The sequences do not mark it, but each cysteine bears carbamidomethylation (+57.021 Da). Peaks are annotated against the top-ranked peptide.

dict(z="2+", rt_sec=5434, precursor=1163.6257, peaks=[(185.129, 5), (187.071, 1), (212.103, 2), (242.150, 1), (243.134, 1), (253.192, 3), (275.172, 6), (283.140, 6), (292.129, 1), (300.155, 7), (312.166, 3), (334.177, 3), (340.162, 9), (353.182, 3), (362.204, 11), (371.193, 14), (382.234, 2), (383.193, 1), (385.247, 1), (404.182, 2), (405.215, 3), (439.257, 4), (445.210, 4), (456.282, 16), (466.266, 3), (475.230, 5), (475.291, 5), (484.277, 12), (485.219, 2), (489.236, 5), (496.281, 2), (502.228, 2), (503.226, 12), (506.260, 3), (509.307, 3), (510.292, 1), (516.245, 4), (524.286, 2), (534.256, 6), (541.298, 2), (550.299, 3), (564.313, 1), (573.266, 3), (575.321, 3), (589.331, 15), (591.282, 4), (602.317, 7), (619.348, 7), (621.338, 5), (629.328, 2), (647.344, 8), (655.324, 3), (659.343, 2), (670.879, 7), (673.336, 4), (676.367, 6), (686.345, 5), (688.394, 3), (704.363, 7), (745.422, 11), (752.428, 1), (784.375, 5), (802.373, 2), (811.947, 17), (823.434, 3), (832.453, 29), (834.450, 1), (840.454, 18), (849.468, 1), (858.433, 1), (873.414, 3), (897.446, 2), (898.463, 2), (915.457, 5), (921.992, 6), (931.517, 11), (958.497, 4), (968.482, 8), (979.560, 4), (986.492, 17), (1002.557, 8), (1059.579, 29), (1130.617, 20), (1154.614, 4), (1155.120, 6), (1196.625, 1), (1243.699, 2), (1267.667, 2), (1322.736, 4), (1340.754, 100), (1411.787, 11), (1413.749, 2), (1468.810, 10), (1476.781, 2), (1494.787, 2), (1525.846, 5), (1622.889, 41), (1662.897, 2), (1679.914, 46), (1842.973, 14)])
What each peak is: y3 275.172; y4 362.204; y5 475.291; y6 589.331; y7 688.394; y8 745.422; y9 832.453; y10 931.517; y11 1002.557; y12 1059.579; y13 1130.617; y14 1243.699; y15 1340.754; y15 2+ 670.879; y16 1411.787; y17 1468.810; y18 1525.846; y19 1622.889; y19 2+ 811.947; y20 1679.914; y20 2+ 840.454; y21 1842.973; y21 2+ 921.992; b2 185.129; b4 371.193; b5 484.277; b6 647.344; b7 704.363; b9 858.433; b10 915.457; b11 986.492; b13 1196.625; b14 1267.667; b17 1494.787; y15-H2O 1322.736; y20-NH3 1662.897; b4-H2O 353.182; b5-H2O 466.266; b6-H2O 629.328; b7-H2O 686.345; b10-H2O 897.446; b11-H2O 968.482; b17-H2O 1476.781; a5 456.282; a6 619.348; a7 676.367; a11 958.497; precursor-H2O 2+ 1154.614; precursor-NH3 2+ 1155.120; internal EG 187.071; internal GPG 212.103; internal LAG 242.150; internal LE 243.134; internal PGGA 283.140; internal LEG 300.155; internal GLY 334.177; internal PLAGAV 509.307
Assignment: ALEGLYGPGGAPLAGAVSGVNLSGAK
Confidence in the match: near certain
Mods: none | Chemical formula: C103H168N28O33 | Calculated monoisotopic mass: 2325.2329 Da | Share of listed intensity explained: 81% | Measured neutral mass: 2325.237 Da

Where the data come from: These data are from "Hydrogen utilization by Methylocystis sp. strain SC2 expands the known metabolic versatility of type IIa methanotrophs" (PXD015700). Material from Methylocystis hydrogenophila was analysed. The sample: strain: SC2; material: cells. The sample was digested using trypsin. Acquisition instrument: Q Exactive.